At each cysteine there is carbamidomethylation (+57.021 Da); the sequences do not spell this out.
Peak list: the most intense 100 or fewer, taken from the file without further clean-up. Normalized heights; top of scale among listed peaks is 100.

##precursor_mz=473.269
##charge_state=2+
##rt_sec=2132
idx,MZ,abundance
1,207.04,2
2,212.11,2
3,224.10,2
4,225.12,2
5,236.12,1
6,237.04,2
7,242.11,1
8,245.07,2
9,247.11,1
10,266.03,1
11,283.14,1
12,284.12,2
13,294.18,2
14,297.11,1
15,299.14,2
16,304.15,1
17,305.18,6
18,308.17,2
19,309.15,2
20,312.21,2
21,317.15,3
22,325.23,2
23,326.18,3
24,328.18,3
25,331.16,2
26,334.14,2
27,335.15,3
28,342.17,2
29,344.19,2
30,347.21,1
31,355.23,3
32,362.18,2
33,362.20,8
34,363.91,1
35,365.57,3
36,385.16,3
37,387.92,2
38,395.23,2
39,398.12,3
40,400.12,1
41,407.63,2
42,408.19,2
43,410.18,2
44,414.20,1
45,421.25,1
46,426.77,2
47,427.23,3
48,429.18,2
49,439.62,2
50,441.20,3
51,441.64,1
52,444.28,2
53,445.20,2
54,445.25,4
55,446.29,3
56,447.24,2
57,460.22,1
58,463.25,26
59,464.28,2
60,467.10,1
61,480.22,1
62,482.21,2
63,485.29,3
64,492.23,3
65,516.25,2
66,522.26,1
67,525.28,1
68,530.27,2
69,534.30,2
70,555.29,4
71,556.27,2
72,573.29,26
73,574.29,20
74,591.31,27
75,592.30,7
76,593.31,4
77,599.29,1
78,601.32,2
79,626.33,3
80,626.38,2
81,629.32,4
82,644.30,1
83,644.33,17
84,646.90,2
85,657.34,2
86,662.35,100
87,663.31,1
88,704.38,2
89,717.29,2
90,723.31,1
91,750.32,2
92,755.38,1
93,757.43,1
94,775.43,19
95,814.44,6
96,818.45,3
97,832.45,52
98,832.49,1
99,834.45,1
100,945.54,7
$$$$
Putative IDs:
1) LGIAQTGTGK	0.99
Modifications: none | Intensity explained: 60% | Cleavages seen: 7 of 9 | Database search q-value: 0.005 | Cleavage: one end was not made by the enzyme | Order not shown by the fragments: T8-K10
Ions assigned: 305.18 (y(3)); 362.20 (y(4)); 463.25 (y(5)); 591.31 (y(6)); 662.35 (y(7)); 775.43 (y(8)); 832.45 (y(9)); 355.23 (b(4)); 344.19 (y(4)-H2O); 445.25 (y(5)-H2O); 573.29 (y(6)-H2O); 644.33 (y(7)-H2O); 757.43 (y(8)-H2O); 814.44 (y(9)-H2O); 317.15 (internal TGTG)

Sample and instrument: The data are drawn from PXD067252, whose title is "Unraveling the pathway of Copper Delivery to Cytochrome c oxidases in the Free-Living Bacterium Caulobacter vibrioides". Source organism: Caulobacter vibrioides NA1000. Recorded for this sample: strain: NA1000; material: whole cells. Digestion enzyme: trypsin. Mass spectrometer: timsTOF Pro.